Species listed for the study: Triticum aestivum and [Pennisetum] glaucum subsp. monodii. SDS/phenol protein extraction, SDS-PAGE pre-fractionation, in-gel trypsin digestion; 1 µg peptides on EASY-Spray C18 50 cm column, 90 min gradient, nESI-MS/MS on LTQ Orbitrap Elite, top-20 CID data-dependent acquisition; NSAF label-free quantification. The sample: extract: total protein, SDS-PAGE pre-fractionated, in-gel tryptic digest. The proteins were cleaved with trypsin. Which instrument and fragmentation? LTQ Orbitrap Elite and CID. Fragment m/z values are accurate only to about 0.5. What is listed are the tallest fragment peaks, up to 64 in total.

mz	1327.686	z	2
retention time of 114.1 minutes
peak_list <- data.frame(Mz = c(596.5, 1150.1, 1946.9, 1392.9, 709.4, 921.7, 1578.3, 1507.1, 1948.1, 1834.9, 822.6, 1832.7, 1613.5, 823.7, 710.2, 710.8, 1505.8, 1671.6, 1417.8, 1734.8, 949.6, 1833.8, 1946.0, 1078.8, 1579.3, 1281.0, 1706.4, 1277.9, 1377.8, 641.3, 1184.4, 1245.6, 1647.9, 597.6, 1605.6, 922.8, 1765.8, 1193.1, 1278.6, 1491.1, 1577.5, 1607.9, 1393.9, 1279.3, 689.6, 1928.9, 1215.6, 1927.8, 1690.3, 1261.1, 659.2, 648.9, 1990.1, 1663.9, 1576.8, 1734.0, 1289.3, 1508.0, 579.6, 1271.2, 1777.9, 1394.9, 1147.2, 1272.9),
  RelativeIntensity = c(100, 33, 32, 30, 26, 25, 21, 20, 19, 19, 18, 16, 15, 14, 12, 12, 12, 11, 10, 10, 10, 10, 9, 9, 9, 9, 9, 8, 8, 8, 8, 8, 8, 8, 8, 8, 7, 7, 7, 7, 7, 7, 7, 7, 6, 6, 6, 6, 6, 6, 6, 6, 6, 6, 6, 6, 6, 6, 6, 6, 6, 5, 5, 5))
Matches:
1. GFMADDQLAEALDGADLVIIPAGVPR [probable]
Molecular formula: C117H188N30O38S
Intensity explained: 48%
Neutral mass: 2653.357 Da
Residues the ladder does not order: G1-A9, A11-L12, G14-A15, D16-L17, P21-R26
Peak annotations:
579.6 y(6)-NH3
596.5 y(6)
597.6 y(6) iso1
709.4 y(7)
822.6 y(8)
921.7 y(9)
922.8 y(9) iso1
949.6 b(9)
1150.1 y(11)
1245.6 b(12)-NH3
1277.9 y(13)
1377.8 b(13)
1392.9 y(14)
1393.9 y(14) iso1
1417.8 b(14)-NH3
1505.8 b(15)
1576.8 y(16)
1734.0 b(17)
1832.7 b(18)
1833.8 b(18) iso1
1927.8 b(19)-H2O
1946.0 b(19)